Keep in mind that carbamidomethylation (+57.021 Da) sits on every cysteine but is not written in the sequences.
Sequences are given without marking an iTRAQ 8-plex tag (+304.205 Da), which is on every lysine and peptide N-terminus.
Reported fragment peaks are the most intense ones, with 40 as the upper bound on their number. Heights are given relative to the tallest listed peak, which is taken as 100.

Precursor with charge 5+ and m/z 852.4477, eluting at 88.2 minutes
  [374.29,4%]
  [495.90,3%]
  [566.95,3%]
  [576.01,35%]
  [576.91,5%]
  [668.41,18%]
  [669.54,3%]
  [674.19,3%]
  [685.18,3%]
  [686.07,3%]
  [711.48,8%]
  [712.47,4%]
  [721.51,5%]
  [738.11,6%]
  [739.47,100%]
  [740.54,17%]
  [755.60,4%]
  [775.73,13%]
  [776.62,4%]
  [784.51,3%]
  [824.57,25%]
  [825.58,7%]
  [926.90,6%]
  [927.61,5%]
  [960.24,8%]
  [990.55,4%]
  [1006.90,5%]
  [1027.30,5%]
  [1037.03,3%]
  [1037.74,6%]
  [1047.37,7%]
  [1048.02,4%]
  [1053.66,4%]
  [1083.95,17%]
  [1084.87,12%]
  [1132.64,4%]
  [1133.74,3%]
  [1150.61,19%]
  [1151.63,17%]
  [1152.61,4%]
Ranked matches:
  CLGELICTLNAAKLPADTEVVCAPPTAYIDFAR	high
Calculated monoisotopic mass: 4257.2097 Da
Matched intensity: 25%
Bond coverage: 6 of 32
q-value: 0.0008
Observed mass: 4257.202 Da
Stretches of unproven order: C1-I6, C7-A11, A12-K13, P15-P24, P25-A27, Y28-R33
Peak labels:
576.01,y10 2+ or b7 2+
1150.61,y10 or b7
1083.95,b14 2+
775.73,b11 2+
1027.30,b13 2+
1053.66,y9
990.55,b6
784.51,y6

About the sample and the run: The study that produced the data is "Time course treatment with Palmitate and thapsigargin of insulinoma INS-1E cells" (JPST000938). Sampled organism(s): Rattus rattus. Digestion was done with trypsin. Run on LTQ Orbitrap Velos, fragmented with CID. Expect fragment mass errors of up to 0.5 m/z.